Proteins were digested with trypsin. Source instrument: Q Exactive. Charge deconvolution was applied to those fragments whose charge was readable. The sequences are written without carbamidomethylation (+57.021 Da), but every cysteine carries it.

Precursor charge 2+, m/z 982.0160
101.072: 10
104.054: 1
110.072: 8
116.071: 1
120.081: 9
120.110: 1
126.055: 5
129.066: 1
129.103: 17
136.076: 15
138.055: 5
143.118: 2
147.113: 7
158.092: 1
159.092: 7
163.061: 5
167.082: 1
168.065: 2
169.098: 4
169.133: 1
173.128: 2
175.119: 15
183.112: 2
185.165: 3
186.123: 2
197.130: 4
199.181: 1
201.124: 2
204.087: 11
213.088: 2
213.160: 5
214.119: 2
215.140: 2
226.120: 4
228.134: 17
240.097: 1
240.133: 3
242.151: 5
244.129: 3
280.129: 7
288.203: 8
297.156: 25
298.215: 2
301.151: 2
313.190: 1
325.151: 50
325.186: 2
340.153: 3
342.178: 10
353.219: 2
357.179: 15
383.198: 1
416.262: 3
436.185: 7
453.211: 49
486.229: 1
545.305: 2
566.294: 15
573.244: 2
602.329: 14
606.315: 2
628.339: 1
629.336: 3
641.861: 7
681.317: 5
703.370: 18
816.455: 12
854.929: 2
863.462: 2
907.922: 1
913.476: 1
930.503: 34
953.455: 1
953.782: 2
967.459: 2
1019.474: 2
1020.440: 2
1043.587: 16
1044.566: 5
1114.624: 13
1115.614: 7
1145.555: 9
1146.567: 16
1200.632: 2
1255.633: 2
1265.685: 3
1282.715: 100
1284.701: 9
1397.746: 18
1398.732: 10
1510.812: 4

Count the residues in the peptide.
Number of residues: 18.

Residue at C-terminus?
Arginine, R.

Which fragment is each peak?
175.119: y1 +R, 288.203: y2 +L, 416.262: y3 +Q, 545.305: y4 +E, 602.329: y5 +G, 703.370: y6 +T, 816.455: y7 +L, 930.503: y8 +N, 1043.587: y9 +L, 1114.624: y10 +A, 1282.715: y12 +PA, 641.861: y12++, 1397.746: y13 +D, 1510.812: y14 +L, 325.151: b3 +(pyro)-QNV, 453.211: b4 +Q, 566.294: b5 +L, 681.317: b6 +D, 158.092: y1-NH3, 913.476: y8-NH3, 1265.685: y12-NH3, 436.185: b4-NH3, 297.156: a3, 169.098: internal PA, 186.123: internal NV-CO, 197.130: internal LT-H2O, 213.088: internal DP, 214.119: internal NV, 215.140: internal LT, 228.134: internal VQ, 240.133: internal PAA, 242.151: internal QL, 342.178: internal NVQ, 353.219: internal PAAL, 357.179: internal QLD, 101.072: Imm-Q

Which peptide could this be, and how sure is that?
(pyro)-QNVQLDPAALNLTGEQLR, firm

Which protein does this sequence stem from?
Uncharacterized protein (Tb08.30P3.250, Q57V91), residues 44 to 61.

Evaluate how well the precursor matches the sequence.
The calculated m/z is 982.0158, so the error is +0.2 ppm.

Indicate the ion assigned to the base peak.
m/z 1282.715 is identified as y12, representing the last 12 residues (PAALNLTGEQLR), charge 1+.